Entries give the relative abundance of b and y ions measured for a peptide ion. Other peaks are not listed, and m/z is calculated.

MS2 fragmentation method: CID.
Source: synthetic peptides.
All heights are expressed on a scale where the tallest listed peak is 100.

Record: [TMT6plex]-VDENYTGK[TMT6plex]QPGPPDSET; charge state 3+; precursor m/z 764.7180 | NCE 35
645.273 9 y6
671.346 5 y11²⁺
683.374 23 b8²⁺
687.351 1 b4
702.294 1 y7
721.870 7 y12²⁺
747.404 100 b9²⁺
795.930 2 b10²⁺
799.347 37 y8
803.402 1 y13²⁺
824.441 25 b11²⁺
850.414 3 b5
872.967 2 b12²⁺
927.405 6 y9
951.462 3 b6
979.007 4 b14²⁺
1022.523 3 b15²⁺

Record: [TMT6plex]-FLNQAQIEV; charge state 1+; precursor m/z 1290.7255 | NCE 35
377.239 2 b1
490.323 6 b2
604.366 12 b3
732.424 30 b4
803.461 38 b5
914.494 6 y8
931.520 98 b6
1044.604 100 b7
1173.646 99 b8

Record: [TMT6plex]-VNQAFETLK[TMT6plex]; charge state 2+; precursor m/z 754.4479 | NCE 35
329.239 44 b1
360.229 1 y4²⁺
376.276 75 y1
443.282 32 b2
489.360 34 y2
571.340 66 b3
590.407 94 y3
642.377 65 b4
719.450 54 y4
789.446 44 b5
866.518 83 y5
918.488 80 b6
937.556 73 y6
1019.536 41 b7
1065.614 21 y7
1132.620 32 b8
1179.657 100 y8

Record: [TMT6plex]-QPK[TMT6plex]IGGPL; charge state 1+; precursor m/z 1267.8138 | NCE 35
358.229 1 b1
455.282 3 b2
812.539 27 b3
813.540 2 y6
910.592 100 y7
925.624 28 b4
982.645 14 b5
1039.666 20 b6
1136.719 2 b7

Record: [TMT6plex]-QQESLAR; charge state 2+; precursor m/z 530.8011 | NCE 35
175.119 32 y1
246.156 5 y2
288.161 3 y5²⁺
352.190 2 y6²⁺
358.229 27 b1
359.240 13 y3
446.272 100 y4
486.287 37 b2
575.315 7 y5
615.330 87 b3
702.362 50 b4
703.373 56 y6
815.446 65 b5
886.483 78 b6

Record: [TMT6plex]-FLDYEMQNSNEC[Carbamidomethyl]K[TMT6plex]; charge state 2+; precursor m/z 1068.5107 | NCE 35
376.276 9 y1
377.239 17 b1
490.323 11 b2
536.306 19 y2
605.350 100 b3
620.287 2 y8²⁺
665.349 8 y3
766.340 7 y10²⁺
768.413 20 b4
779.392 12 y4
866.424 23 y5
880.395 2 y12²⁺
897.456 51 b5
980.467 33 y6
1028.496 25 b6
1108.525 14 y7
1156.555 19 b7
1239.566 37 y8
1270.598 14 b8
1357.630 3 b9
1368.609 18 y9
1471.672 4 b10
1531.672 70 y10
1600.715 11 b11
1646.699 15 y11
1759.783 8 y12
1760.746 11 b12

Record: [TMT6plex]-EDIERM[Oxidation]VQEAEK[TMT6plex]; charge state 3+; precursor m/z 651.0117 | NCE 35
474.240 100 b2
576.355 50 y3
623.819 50 b8²⁺
739.398 100 y10²⁺

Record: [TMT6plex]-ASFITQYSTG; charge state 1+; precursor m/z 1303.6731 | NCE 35
388.239 4 b2
535.308 25 b3
648.392 39 b4
749.440 24 b5
877.498 72 b6
1040.561 100 b7
1127.593 55 b8
1228.641 33 b9